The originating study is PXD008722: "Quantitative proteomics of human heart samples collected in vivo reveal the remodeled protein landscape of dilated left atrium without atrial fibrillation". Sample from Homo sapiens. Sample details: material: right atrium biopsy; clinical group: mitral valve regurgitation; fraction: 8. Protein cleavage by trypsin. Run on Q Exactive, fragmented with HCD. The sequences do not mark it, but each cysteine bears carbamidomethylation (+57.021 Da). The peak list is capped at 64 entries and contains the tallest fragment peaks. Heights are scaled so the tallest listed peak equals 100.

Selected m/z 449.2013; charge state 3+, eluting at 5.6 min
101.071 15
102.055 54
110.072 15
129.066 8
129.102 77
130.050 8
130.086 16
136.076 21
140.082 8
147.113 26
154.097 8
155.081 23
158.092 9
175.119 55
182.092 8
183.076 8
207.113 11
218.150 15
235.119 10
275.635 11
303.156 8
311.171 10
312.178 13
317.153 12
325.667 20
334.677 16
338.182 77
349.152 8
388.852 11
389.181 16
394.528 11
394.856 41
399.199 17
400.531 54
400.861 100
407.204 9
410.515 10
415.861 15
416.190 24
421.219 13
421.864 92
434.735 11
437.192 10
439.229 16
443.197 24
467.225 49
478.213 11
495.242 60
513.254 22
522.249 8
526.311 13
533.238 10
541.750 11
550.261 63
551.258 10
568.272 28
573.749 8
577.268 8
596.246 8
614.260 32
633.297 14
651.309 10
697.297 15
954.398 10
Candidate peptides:
* QAKQEM(+15.99)M(+15.99)EYR (confidence 99%)
Modifications: oxidation on M6 and oxidation on M7
Chemical formula: C54H88N16O20S2
Monoisotopic mass: 1344.5802 Da
Error: +1.4 ppm
Intensity explained: 37%
Bonds covered: 5 of 9
Source protein: Desmin (DES, P17661)
Location: 316-325
Species: Homo sapiens
Residues the ladder does not order: Q1-A2, K3-M6
Labelled peaks:
y1 175.119
y2 338.182
y3 467.225
y4 614.260
y8++ 573.749
y1-NH3 158.092
y4-CH4SO 550.261
y4-H2O 596.246
y5-CH4SO 697.297
y7-CH4SO 954.398
y8-CH4SO++ 541.750
b2-H2O 182.092
b2-NH3 183.076
b3-NH3 311.171
b4-NH3 439.229
b5-NH3 568.272
a1 101.071
parent-H2O+++ 443.197
internal KQEM(+15.99) 533.238
Imm-E 102.055
Imm-Y 136.076